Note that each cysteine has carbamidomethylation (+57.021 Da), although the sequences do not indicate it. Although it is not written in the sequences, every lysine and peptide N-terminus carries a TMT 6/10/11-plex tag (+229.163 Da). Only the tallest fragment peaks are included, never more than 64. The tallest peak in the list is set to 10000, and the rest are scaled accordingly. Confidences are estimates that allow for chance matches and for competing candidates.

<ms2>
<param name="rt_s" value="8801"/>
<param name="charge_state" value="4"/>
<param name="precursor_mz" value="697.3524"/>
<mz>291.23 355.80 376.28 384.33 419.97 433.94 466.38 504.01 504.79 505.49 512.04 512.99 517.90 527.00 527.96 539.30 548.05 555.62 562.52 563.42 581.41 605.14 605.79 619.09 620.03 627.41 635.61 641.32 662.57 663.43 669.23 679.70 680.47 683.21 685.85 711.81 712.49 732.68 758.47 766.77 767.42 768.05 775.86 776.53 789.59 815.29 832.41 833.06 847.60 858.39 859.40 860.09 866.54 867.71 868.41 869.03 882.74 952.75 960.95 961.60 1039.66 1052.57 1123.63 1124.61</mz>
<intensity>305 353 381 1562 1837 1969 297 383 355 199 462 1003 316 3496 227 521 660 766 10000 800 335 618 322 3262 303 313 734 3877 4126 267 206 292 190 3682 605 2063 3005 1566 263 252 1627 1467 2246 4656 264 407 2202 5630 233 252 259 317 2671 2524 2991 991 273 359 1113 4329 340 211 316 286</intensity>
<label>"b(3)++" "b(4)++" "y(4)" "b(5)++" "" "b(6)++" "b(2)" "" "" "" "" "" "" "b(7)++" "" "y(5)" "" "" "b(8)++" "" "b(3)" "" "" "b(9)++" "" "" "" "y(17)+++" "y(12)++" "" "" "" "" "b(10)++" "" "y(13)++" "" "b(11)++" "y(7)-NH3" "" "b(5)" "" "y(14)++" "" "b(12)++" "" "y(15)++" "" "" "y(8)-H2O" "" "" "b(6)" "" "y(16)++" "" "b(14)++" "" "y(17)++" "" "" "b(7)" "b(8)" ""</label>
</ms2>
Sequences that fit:
1) VHDEGVWALQVNDAFTHVYSGGR (confidence 99%)
PTMs: only the fixed ones
Chemical formula: C122[13C]4H185N34[15N]O37
Calculated mass: 2785.3775 Da
Backbone bonds with an ion: 14 of 22
Neutral mass: 2785.380 Da

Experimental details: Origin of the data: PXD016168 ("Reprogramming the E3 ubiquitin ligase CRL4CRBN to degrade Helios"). The sample derives from Homo sapiens. Experimental condition: run type: fraction series; strain: Jurkat; material: cells; health: T-cell acute lymphoblastic leukemia cell line; time: 4 hours; tmt channels: vehicle (DMSO) x3, ALV1 1 µM, ALV2 1 µM; fraction: 15. The peptides result from digestion with trypsin. Data were collected with CID fragmentation on Orbitrap Fusion Lumos. Fragment tolerance: 0.5 m/z.